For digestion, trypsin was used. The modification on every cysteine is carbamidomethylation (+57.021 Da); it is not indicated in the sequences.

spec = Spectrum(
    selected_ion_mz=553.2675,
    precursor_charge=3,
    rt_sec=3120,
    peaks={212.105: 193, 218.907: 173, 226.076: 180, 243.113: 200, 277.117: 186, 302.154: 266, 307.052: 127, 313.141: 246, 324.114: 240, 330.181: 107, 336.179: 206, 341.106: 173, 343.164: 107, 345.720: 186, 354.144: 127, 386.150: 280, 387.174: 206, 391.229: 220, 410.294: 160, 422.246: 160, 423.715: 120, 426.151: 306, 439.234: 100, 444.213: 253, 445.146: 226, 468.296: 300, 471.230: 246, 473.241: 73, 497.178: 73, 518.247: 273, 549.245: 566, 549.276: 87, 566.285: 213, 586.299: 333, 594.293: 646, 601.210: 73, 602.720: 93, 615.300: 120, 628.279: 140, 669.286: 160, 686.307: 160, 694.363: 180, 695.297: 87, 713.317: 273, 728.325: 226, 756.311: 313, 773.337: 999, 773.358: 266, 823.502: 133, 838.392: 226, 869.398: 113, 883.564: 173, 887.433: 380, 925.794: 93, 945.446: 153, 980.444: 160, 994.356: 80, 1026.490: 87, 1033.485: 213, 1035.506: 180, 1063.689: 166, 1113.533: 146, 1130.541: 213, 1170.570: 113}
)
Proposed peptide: NQDLGPFISHEMNR
Certainty: confident, 99%
Modified residues: none
Intensity explained: 32%
Bonds covered: 7 of 13
Measured neutral mass: 1656.781 Da
Assigned peaks:
  243.113 b(2)
  341.106 b(3)-NH3
  354.144 internal SHE
  387.174 y(6)++
  549.245 y(4)
  594.293 y(10)++
  669.286 y(5)-NH3
  686.307 y(5)
  756.311 y(6)-NH3
  773.337 y(6)
  869.398 y(7)-NH3
  1033.485 y(8)
  1113.533 y(9)-NH3
  1130.541 y(9)